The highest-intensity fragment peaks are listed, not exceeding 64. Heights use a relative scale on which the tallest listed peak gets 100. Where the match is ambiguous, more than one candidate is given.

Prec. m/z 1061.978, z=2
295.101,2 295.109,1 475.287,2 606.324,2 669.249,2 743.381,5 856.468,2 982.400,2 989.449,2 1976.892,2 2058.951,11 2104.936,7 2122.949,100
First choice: FM[Oxidation]ASTDSSNFYLHMSQLK
Certainty: 90%
Close rivals: none
Modified residues: oxidation on M2; Explained intensity: 82%; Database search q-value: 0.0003; Protein match: Ig-like domain-containing protein (A0A8C1S2T7); Location: 84-101; Residues whose order the peaks leave open: F1-M2, A3-D6, S7-Y11, S15-K18
Peaks accounted for: y4 475.287; y5 +M 606.324; y6 +H 743.381; y7 +L 856.468; b2 +FM[Oxidation] 295.109; b6 669.249; p 2122.949

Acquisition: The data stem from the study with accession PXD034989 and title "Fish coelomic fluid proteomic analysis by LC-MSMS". The digesting enzyme was trypsin. The instrument in this experiment was timsTOF Pro.